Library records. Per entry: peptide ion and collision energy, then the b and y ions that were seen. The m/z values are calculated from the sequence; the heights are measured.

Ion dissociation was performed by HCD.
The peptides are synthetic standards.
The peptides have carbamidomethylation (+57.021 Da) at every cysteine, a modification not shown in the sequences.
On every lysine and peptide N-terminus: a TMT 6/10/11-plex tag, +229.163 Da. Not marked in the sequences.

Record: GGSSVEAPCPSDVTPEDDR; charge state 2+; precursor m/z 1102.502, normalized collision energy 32
175.119 : 51 [y1]
287.192 : 7 [b1]
290.146 : 95 [y2]
344.213 : 6 [b2]
405.173 : 16 [y3]
431.245 : 12 [b3]
518.277 : 26 [b4]
617.346 : 32 [b5]
631.268 : 40 [y5]
732.316 : 15 [y6]
746.388 : 100 [b6]
817.425 : 93 [b7]
831.384 : 69 [y7]
914.478 : 4 [b8]
946.411 : 5 [y8]
1074.509 : 24 [b9]
1130.496 : 21 [y10]
1373.620 : 27 [b12]
1387.579 : 34 [y12]
1458.617 : 16 [y13]
1472.689 : 5 [b13]
1573.737 : 8 [b14]
1587.659 : 5 [y14]

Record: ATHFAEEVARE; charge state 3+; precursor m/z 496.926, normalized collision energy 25
148.060 : 3 [y1]
270.161 : 92 [b3^2]
301.207 : 3 [b1]
304.162 : 4 [y2]
343.695 : 100 [b4^2]
375.199 : 20 [y3]
379.213 : 80 [b5^2]
402.198 : 2 [y7^2]
402.255 : 15 [b2]
443.735 : 41 [b6^2]
474.267 : 30 [y4]
475.733 : 15 [y8^2]
508.256 : 32 [b7^2]
539.314 : 99 [b3]
544.262 : 2 [y9^2]
557.790 : 5 [b8^2]
603.310 : 31 [y5]
671.359 : 1 [b10^2]
686.382 : 2 [b4]
732.352 : 47 [y6]
803.389 : 50 [y7]
950.458 : 10 [y8]

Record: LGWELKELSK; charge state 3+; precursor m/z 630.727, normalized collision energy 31
343.254 : 38 [b1]
376.276 : 17 [y1]
400.276 : 10 [b2]
463.308 : 24 [y2]
531.850 : 21 [y5^2]
576.392 : 28 [y3]
586.355 : 11 [b3]
588.392 : 48 [y6^2]
593.373 : 26 [b6^2]
652.913 : 17 [y7^2]
657.895 : 46 [b7^2]
705.434 : 20 [y4]
714.437 : 25 [b8^2]
715.398 : 25 [b4]
745.953 : 17 [y8^2]
774.464 : 100 [y9^2]
828.482 : 8 [b5]

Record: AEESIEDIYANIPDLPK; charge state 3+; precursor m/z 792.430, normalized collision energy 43
237.168 : 3 [y2^2]
301.207 : 6 [b1]
376.276 : 25 [y1]
430.250 : 9 [b2]
473.328 : 91 [y2]
559.292 : 14 [b3]
586.413 : 27 [y3]
646.325 : 38 [b4]
701.440 : 7 [y4]
759.409 : 27 [b5]
798.492 : 34 [y5]
888.451 : 13 [b6]
1003.478 : 100 [b7]
1116.562 : 16 [b8]
1279.625 : 2 [b9]
1350.663 : 1 [b10]

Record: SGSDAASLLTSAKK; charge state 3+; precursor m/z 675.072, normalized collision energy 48
317.202 : 21 [b1]
367.270 : 2 [y2^2]
374.224 : 12 [b2]
376.276 : 41 [y1]
402.789 : 2 [y3^2]
446.305 : 3 [y4^2]
461.256 : 10 [b3]
496.829 : 4 [y5^2]
553.371 : 3 [y6^2]
576.283 : 100 [b4]
647.320 : 43 [b5]
718.357 : 31 [b6]
733.534 : 5 [y2]
804.571 : 4 [y3]
805.389 : 31 [b7]
918.473 : 8 [b8]
992.650 : 7 [y5]
1031.557 : 4 [b9]
1105.734 : 2 [y6]
1132.605 : 1 [b10]
1305.851 : 1 [y8]

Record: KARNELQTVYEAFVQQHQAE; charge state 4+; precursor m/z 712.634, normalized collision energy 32
148.060 : 13 [y1]
219.098 : 3 [y2]
347.156 : 2 [y3]
353.222 : 1 [b5^3]
370.670 : 3 [y6^2]
420.204 : 4 [y7^2]
433.603 : 15 [b7^3]
467.286 : 51 [b8^3]
484.215 : 24 [y4]
493.738 : 3 [y8^2]
500.308 : 55 [b9^3]
529.330 : 3 [b5^2]
554.663 : 34 [b10^3]
585.872 : 4 [b6^2]
597.677 : 100 [b11^3]
612.274 : 9 [y5]
621.356 : 47 [b12^3]
649.901 : 18 [b7^2]
670.379 : 7 [b13^3]
700.425 : 60 [b8^2]
740.332 : 22 [y6]
746.088 : 2 [b15^3]
749.959 : 95 [b9^2]
831.491 : 37 [b10^2]
839.401 : 36 [y7]
877.147 : 5 [b18^3]
896.012 : 60 [b11^2]
900.826 : 5 [b19^3]
931.530 : 70 [b12^2]
986.469 : 16 [y8]
1005.065 : 21 [b13^2]
1054.599 : 5 [b14^2]
1057.506 : 13 [y9]
1118.628 : 3 [b15^2]
1186.549 : 6 [y10]
1349.612 : 6 [y11]

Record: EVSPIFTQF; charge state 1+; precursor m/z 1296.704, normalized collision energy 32
294.145 : 4 [y2]
359.213 : 46 [b1]
395.193 : 4 [y3]
458.281 : 56 [b2]
542.261 : 3 [y4]
545.313 : 100 [b3]
642.366 : 12 [b4]
752.398 : 16 [y6]
755.450 : 86 [b5]
839.430 : 5 [y7]
902.518 : 66 [b6]
1003.566 : 32 [b7]
1131.625 : 21 [b8]

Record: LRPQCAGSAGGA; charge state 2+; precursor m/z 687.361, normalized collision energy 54
147.076 : 100 [y2]
204.098 : 27 [y3]
275.135 : 2 [y4]
343.254 : 88 [b1]
478.271 : 10 [b6^2]
499.355 : 16 [b2]
506.782 : 14 [b7^2]
550.298 : 6 [b8^2]
596.408 : 37 [b3]
724.467 : 6 [b4]
884.497 : 4 [b5]
1012.556 : 4 [b7]

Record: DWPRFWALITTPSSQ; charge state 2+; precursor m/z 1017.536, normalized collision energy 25
147.076 : 5 [y1]
234.108 : 11 [y2]
321.140 : 3 [y3]
345.197 : 37 [b1]
418.193 : 100 [y4]
519.241 : 21 [y5]
531.276 : 9 [b2]
620.289 : 10 [y6]
651.353 : 6 [b8^2]
707.895 : 14 [b9^2]
733.373 : 5 [y7]
758.419 : 14 [b10^2]
808.943 : 57 [b11^2]
846.457 : 2 [y8]
857.469 : 2 [b12^2]
900.985 : 20 [b13^2]
931.499 : 2 [b5]
944.501 : 29 [b14^2]
1117.578 : 3 [b6]
1188.615 : 5 [b7]
1301.699 : 9 [b8]
1414.783 : 19 [b9]
1503.795 : 5 [y13]
1515.831 : 7 [b10]
1616.879 : 23 [b11]
1689.875 : 9 [y14]

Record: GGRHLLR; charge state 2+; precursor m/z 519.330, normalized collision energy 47
175.119 : 100 [y1]
269.677 : 2 [y4^2]
287.192 : 8 [b1]
288.203 : 9 [y2]
319.190 : 8 [b4^2]
344.213 : 6 [b2]
375.732 : 7 [b5^2]
401.287 : 8 [y3]
432.274 : 2 [b6^2]
500.314 : 16 [b3]
538.346 : 14 [y4]
637.373 : 4 [b4]
750.457 : 5 [b5]

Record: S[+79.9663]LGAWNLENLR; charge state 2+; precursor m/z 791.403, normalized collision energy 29
175.119 : 94 [y1]
288.203 : 23 [y2]
397.169 : 97 [b1]
402.246 : 59 [y3]
531.289 : 19 [y4]
567.274 : 20 [b3]
638.311 : 39 [b4]
644.373 : 21 [y5]
758.416 : 43 [y6]
824.391 : 28 [b5]
938.433 : 21 [b6]
944.495 : 54 [y7]
1015.532 : 28 [y8]
1051.517 : 22 [b7]
1072.553 : 100 [y9]
1180.560 : 17 [b8]
1185.637 : 70 [y10]

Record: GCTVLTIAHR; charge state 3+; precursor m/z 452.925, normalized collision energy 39
156.593 : 2 [y2^2]
175.119 : 52 [y1]
192.111 : 2 [y3^2]
248.653 : 4 [y4^2]
287.192 : 12 [b1]
299.177 : 3 [y5^2]
312.178 : 13 [y2]
383.215 : 50 [y3]
447.222 : 42 [b2]
496.299 : 35 [y4]
548.270 : 100 [b3]
597.347 : 69 [y5]
647.338 : 52 [b4]
710.431 : 41 [y6]
760.422 : 9 [b5]
809.499 : 2 [y7]
861.470 : 3 [b6]

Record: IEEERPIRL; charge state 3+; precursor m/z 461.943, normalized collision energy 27
132.102 : 2 [y1]
249.674 : 5 [y4^2]
288.203 : 2 [y2]
327.724 : 12 [y5^2]
343.254 : 6 [b1]
392.245 : 100 [y6^2]
401.287 : 2 [y3]
443.745 : 15 [b5^2]
456.767 : 10 [y7^2]
472.297 : 21 [b2]
498.340 : 21 [y4]
521.288 : 2 [y8^2]
548.814 : 5 [b7^2]
601.339 : 55 [b3]
730.382 : 5 [b4]

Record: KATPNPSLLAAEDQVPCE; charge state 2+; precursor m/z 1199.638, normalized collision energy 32
308.091 : 29 [y2]
405.144 : 100 [y3]
504.212 : 7 [y4]
587.428 : 11 [b1]
658.465 : 7 [b2]
690.934 : 47 [b9^2]
726.453 : 42 [b10^2]
759.513 : 23 [b3]
761.971 : 23 [b11^2]
826.493 : 12 [b12^2]
884.006 : 28 [b13^2]
948.036 : 22 [b14^2]
970.609 : 22 [b5]
997.570 : 8 [b15^2]
1154.693 : 6 [b7]
1267.777 : 10 [b8]
1380.861 : 7 [b9]
1451.899 : 6 [b10]
1522.936 : 2 [b11]
1767.005 : 1 [b13]
1994.132 : 1 [b15]